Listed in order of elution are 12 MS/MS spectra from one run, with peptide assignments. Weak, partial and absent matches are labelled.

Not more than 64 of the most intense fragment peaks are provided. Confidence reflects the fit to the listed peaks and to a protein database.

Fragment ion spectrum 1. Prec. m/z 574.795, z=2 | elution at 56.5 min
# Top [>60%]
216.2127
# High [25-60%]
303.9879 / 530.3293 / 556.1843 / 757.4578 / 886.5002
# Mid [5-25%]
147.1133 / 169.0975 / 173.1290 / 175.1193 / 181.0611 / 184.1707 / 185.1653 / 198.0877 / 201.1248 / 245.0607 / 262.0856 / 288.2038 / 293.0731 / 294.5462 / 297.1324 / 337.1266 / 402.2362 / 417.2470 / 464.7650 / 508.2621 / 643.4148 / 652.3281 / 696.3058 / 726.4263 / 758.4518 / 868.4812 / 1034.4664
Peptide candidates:
- NM[Oxidation]ENLIELR selected as M+1 | 99%
Calculated mass: 1146.5703 Da | Explained intensity: 36% | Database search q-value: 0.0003 | Protein: Uncharacterized protein tulp1b (tulp1b, A0AC58JWS1) | Protein positions: 516-524 | Species: Danio rerio | Order taken from the database: N1-M2
Annotated peaks:
175.12,y1
198.09,b2-CH4SO
245.06,b2-NH3
262.09,b2
288.20,y2
417.25,y3
508.26,y8-H2O^2+
530.33,y4
643.41,y5
757.46,y6
886.50,y7

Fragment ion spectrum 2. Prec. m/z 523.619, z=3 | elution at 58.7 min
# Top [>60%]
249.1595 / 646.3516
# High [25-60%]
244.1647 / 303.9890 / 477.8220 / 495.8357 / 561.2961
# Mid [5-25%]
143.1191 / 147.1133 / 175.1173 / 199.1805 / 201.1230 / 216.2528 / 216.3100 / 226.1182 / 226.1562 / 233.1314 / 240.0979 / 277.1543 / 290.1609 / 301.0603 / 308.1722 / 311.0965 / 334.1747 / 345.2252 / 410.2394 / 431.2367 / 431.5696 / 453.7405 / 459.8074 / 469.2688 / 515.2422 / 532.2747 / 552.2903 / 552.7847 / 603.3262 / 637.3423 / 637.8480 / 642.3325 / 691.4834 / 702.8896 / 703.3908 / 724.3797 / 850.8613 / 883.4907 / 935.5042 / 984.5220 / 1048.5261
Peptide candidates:
- YLGLHTQLHFNPK selected as M+1 | 99%
Calculated mass: 1566.8307 Da | Explained intensity: 58% | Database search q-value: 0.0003 | Protein: Calcium-binding mitochondrial carrier protein Aralar1 (slc25a12, Q6PFM3) | Protein positions: 44-56 | Species: Danio rerio | Order taken from the database: Q7-L8, H9-N11
Annotated peaks:
147.11,y1
226.16,y2-H2O
244.16,y2
249.16,a2
277.15,b2
308.17,GLH internal
334.17,b3
431.24,y11^3+
431.57,y11^3+ isotope
552.29,y9-H2O^2+
552.78,y9-NH3^2+
561.30,y9^2+
637.34,y11-H2O^2+
637.85,y11-H2O^2+ isotope
642.33,y5
646.35,y11^2+
702.89,y12^2+
703.39,y12^2+ isotope
883.49,y7
984.52,y8

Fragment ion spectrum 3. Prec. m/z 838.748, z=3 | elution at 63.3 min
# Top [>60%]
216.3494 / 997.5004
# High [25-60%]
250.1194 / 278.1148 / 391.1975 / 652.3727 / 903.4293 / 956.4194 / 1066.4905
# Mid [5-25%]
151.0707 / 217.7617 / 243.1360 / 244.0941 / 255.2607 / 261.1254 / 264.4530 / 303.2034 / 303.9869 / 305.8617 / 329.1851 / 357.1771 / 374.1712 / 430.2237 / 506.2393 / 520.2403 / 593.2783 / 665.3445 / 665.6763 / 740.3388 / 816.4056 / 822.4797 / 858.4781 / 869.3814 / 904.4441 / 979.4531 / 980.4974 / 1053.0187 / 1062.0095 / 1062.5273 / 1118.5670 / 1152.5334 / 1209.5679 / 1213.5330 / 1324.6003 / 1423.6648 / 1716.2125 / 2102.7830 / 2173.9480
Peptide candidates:
- NYIEPGNDLQLDEDRGPAGGVVGK selected as M+1 | 60%
- something unlisted | 40%
Annotated peaks:
250.12,a2
278.11,b2
303.20,y3
357.18,DLQ internal
374.17,b3-NH3
391.20,b3
520.24,b4
997.50,y20^2+
1053.02,y21-H2O^2+
1062.01,y21^2+
1118.57,y22^2+

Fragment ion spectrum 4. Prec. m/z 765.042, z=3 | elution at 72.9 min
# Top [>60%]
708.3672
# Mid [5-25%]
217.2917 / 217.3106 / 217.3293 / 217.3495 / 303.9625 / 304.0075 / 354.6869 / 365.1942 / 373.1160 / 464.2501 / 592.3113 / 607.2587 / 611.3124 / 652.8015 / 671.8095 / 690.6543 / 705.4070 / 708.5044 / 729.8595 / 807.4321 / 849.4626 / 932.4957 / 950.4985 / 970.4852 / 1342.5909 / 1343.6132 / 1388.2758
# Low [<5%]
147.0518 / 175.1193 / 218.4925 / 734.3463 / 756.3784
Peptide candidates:
- VHQINLSGTPDC[Carbamidomethyl]YVPFSTTR selected as M+1 | 99%
Calculated mass: 2291.1005 Da | Explained intensity: 67% | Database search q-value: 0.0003 | Protein: NADH dehydrogenase [ubiquinone] 1 alpha subcomplex subunit 12 (ndufa12, Q498W6) | Protein positions: 113-132 | Species: Danio rerio | Order taken from the database: V1-Q3, I4-N5, S7-G8, P10-C12, S17-T19
Annotated peaks:
175.12,y1
354.69,y6^2+
365.19,b3
373.12,PDC[Carbamidomethyl] internal
464.25,y4
592.31,b5
611.31,y5
652.80,b12-H2O^2+
671.81,y11^2+
705.41,b6
708.37,y6
734.35,b13-H2O^2+
807.43,y7
849.46,b8
932.50,b9-H2O
950.50,b9
970.49,y8
1342.59,y11

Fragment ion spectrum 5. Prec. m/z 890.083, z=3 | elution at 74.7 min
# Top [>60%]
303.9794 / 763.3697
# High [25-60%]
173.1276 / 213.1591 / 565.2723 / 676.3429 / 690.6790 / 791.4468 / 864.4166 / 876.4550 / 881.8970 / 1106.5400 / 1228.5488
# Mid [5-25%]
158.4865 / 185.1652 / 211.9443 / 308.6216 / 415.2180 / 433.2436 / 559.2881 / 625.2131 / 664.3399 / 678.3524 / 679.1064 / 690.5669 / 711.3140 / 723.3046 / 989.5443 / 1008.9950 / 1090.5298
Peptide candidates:
- VLYEM[Oxidation]GPEYYNSVELASFHSTSK selected as M+1 | 60%
- something unlisted | 40%
Annotated peaks:
185.17,a2
213.16,b2
559.29,y5
864.42,y8
1106.54,y10

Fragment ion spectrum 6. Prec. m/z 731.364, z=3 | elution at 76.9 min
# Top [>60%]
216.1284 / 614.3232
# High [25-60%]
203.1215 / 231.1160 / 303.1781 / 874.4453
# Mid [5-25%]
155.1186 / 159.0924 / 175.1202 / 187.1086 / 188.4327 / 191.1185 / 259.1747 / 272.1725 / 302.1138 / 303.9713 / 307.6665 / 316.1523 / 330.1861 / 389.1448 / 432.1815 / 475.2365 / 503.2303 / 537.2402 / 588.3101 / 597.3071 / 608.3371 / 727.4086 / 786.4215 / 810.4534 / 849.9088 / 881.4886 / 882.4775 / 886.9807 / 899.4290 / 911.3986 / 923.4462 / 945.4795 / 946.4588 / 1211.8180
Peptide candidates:
- VMVATQEQMNLAM[Oxidation]LPVDQR selected as M+2 | 90%
Calculated mass: 2189.0643 Da | Explained intensity: 46% | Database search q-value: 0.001 | Protein: NADH dehydrogenase [ubiquinone] 1 beta subcomplex subunit 7 (ndufb7, Q6P6E5) | Protein positions: 38-56 | Species: Danio rerio | Order taken from the database: V1-M2, A4-L11, P15-D17
Annotated peaks:
175.12,y1
203.12,a2
231.12,b2
303.18,y2
307.67,y5^2+
330.19,b3
597.31,y5-NH3
614.32,y5
727.41,y6
874.45,y7
881.49,y8-CH4SO
945.48,y8

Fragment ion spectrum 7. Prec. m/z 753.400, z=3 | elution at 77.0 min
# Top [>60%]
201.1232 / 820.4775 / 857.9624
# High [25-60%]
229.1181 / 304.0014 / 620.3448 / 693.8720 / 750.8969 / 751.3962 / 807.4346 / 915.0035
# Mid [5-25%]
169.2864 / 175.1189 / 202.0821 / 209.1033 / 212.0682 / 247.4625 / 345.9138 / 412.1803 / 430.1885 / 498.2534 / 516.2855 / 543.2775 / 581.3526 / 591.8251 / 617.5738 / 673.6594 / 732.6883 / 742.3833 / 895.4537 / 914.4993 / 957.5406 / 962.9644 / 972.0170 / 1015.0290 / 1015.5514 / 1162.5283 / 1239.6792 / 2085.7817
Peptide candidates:
- DLSNLTINFGPQHPAAHGVLR selected as M+1 | 99%
Calculated mass: 2256.1763 Da | Explained intensity: 78% | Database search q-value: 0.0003 | Protein: NADH dehydrogenase [ubiquinone] iron-sulfur protein 2, mitochondrial (ndufs2, F1Q4N4) | Protein positions: 77-97 | Species: Danio rerio | Order taken from the database: D1-L2, S3-N4, P11-Q12, P14-A16, H17-L20
Annotated peaks:
175.12,y1
201.12,a2
202.08,SN internal
209.10,AH internal
229.12,b2
412.18,b4-H2O
430.19,b4
543.28,b5
581.35,y5
591.83,y11^2+
620.34,y12^2+
693.87,y13^2+
742.38,y14-NH3^2+
750.90,y14^2+
751.40,y14^2+ isotope
807.43,y15^2+
820.48,y8
857.96,y16^2+
914.50,y17^2+
915.00,y17^2+ isotope
957.54,y9
1015.03,y19^2+
1239.68,y12

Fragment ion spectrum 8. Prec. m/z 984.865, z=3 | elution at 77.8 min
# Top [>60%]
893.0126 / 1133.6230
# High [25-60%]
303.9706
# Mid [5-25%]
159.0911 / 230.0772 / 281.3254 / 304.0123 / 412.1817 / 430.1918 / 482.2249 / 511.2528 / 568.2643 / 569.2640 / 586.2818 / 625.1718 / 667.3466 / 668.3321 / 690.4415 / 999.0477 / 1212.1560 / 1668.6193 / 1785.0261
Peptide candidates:
- DNLSVGVPATPDPPAPVAKPEPVVVEEVK selected as M+2 | 60%
- something unlisted | 40%
Annotated peaks:
230.08,b2
412.18,b4-H2O
430.19,b4
482.22,PATPD internal
511.25,b5-H2O
568.26,b6-H2O
569.26,b6-NH3
586.28,b6
667.35,b7-H2O
668.33,b7-NH3
893.01,y17^2+
999.05,y19^2+
1133.62,y22^2+
1785.03,y17

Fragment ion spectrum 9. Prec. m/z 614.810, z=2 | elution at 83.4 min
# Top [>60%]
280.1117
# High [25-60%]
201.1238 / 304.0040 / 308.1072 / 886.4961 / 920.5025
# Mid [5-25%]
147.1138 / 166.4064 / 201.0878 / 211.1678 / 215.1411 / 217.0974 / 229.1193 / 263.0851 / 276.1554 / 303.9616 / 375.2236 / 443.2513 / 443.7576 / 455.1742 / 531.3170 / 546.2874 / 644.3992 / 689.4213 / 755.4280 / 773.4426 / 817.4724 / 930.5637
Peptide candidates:
- C[Carbamidomethyl]FFELGVVEK selected as M+1 | 99%
Calculated mass: 1226.6005 Da | Explained intensity: 64% | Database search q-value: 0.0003 | Protein: Phosphodiesterase (pde6c, Q6P4P8) | Protein positions: 523-532 | Species: Danio rerio | Order taken from the database: C1-F2, G6-V7
Annotated peaks:
147.11,y1
201.12,VE-CO internal
229.12,VE internal
276.16,y2
280.11,a2
308.11,b2
375.22,y3
455.17,b3
531.32,y5
644.40,y6
755.43,y7-H2O
773.44,y7
920.50,y8

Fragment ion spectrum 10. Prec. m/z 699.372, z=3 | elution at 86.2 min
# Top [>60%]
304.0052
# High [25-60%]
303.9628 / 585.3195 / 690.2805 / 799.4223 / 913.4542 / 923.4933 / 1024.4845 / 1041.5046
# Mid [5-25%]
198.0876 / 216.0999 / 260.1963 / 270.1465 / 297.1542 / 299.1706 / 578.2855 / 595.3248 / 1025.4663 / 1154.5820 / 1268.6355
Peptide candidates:
- QSVLGQLTNIQNVDMGHLK selected as M+1 | 90%
Calculated mass: 2094.0892 Da | Explained intensity: 65% | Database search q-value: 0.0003 | Protein: Complexin-3b (cplx3b, D2K290) | Protein positions: 118-136 | Species: Danio rerio | Order taken from the database: Q1-S2, V3-T8, V13-D14, M15-H17, L18-K19
Annotated peaks:
198.09,b2-H2O
216.10,b2
260.20,y2
297.15,b3-H2O
299.17,LGQ internal
585.32,y5
595.32,b6-H2O
799.42,y7
913.45,y8
923.49,b9-H2O
1024.48,y9-NH3
1041.50,y9
1154.58,y10
1268.64,y11

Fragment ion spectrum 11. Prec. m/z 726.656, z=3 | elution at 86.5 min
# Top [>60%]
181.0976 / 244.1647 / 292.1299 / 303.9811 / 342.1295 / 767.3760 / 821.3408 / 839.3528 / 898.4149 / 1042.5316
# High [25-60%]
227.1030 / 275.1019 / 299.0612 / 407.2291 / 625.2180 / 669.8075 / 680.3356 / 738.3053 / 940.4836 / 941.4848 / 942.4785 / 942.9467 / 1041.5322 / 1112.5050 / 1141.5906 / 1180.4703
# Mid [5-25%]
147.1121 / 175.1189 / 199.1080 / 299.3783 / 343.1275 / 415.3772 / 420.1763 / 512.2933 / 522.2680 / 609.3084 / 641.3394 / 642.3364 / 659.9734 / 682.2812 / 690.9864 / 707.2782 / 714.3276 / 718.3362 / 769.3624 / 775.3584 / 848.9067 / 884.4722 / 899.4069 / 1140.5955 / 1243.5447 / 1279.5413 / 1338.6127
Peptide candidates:
- DAHGDEITPEDVMSAAMYPK selected as M+1 | 99%
Calculated mass: 2175.9453 Da | Explained intensity: 45% | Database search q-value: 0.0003 | Protein: Pyruvate carboxylase (pcxa, A0A0R4IFJ4) | Protein positions: 998-1017 | Species: Danio rerio | Order taken from the database: D1-E6, P9-E10, A16-M17
Annotated peaks:
147.11,y1
244.16,y2
342.13,PED internal
407.23,y3
420.18,b8^2+
609.31,y5
625.22,b6
669.81,y12^2+
680.34,y6
738.31,b7
767.38,y7
821.34,b8-H2O
839.35,b8
898.41,y8
1112.51,y10
1180.47,b11
1279.54,b12
1338.61,y12

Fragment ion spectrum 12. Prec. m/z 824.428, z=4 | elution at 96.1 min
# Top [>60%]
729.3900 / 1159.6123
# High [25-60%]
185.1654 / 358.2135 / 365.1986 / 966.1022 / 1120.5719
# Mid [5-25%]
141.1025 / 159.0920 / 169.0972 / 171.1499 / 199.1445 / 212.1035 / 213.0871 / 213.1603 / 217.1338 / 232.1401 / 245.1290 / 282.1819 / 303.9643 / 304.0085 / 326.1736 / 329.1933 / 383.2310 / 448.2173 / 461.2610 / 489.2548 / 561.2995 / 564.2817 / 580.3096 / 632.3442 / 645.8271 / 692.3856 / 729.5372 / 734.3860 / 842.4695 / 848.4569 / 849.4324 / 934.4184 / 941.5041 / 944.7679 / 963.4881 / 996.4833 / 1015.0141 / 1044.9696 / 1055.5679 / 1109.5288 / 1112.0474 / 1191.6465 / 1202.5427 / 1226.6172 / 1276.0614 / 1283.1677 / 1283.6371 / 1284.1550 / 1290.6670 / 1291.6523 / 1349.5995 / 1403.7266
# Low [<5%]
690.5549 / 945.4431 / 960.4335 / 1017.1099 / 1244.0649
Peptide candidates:
- VVLSLEHGVWAPNVHFNEPNPDIPALTDGR selected as M+1 | 90%
Calculated mass: 3292.6629 Da | Explained intensity: 35% | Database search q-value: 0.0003 | Protein: Fatty acid synthase (fasn, A0AC58GYB1) | Protein positions: 344-373 | Species: Danio rerio | Order taken from the database: L3-A11, P12-E18, P19-N20, P21-D22, T27-D28, G29-R30
Annotated peaks:
159.09,imm. W
171.15,a2
199.14,b2
232.14,y2
282.18,IPA internal
326.17,PDI internal
365.20,y7^2+
383.23,PALT internal
448.22,y4
561.30,y5
632.34,y6
729.39,y7
842.47,y8
941.50,b17-H2O^2+
1015.01,b18^2+
1112.05,b20-NH3^2+
1120.57,b20^2+
1191.65,b11
1226.62,b22^2+
1283.17,b23^2+

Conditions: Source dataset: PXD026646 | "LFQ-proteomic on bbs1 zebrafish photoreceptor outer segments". The sample was obtained from Danio rerio. Recorded for this sample: material: photoreceptor outer segments (retina); genotype: bbs1 knockout; time: adult, 5 months; extract: sucrose gradient enriched outer segments. Proteolysis: trypsin. The measurements used Q Exactive HF as the mass spectrometer and HCD for fragmentation.